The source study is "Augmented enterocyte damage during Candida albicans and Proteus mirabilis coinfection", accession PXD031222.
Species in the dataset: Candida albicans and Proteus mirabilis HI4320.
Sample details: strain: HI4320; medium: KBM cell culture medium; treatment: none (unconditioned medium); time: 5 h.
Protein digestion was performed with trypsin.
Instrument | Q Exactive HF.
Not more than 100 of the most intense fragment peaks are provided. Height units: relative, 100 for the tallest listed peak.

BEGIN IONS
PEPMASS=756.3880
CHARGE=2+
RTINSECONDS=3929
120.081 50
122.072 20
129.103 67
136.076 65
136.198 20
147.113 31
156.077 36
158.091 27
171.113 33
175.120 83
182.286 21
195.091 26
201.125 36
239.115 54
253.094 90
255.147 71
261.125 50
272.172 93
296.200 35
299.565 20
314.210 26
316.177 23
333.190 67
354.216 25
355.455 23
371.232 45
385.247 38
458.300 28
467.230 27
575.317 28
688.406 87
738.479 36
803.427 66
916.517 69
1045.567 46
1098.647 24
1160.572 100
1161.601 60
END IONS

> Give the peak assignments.
* 175.120 = y1
* 333.190 = y3
* 575.317 = y5
* 688.406 = y6
* 803.427 = y7
* 916.517 = y8
* 1045.567 = y9
* 1160.572 = y10
* 467.230 = b4
* 158.091 = y1-NH3
* 1161.601 = b10-H2O

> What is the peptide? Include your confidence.
LTHDELDIIEGTR
Chance of being right: 0.99